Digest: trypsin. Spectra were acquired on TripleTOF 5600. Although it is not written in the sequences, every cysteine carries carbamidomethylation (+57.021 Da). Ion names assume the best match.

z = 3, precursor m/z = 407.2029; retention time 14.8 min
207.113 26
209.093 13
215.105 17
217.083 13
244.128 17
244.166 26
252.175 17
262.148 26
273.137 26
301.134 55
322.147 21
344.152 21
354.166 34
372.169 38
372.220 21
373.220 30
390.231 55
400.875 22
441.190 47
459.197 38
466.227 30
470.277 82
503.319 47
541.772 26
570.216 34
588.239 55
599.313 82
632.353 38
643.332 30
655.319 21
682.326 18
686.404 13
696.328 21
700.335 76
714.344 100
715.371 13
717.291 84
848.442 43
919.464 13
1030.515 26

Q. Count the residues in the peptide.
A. Peptide length = 10 residues.

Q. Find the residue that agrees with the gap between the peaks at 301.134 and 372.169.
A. The gap comes to 71.035. The residue that fits is alanine (A), residue mass 71.037.

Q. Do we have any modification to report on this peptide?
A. None to report.

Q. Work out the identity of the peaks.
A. [(390.231, "y3 +KDK"), (503.319, "y4 +I"), (632.353, "y5 +E"), (848.442, "y7 +SE"), (919.464, "y8 +A"), (541.772, "y9++ +Y"), (301.134, "b2 +HY"), (372.169, "b3 +A"), (459.197, "b4 +S"), (588.239, "b5 +E"), (717.291, "b6 +E"), (244.128, "y2-H2O"), (372.220, "y3-H2O"), (441.190, "b4-H2O"), (273.137, "a2"), (217.083, "SE internal")]

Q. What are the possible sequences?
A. HYASEEIKDK
ID confidence: 99%

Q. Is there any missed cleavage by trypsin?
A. Missed sites: 1, after K8.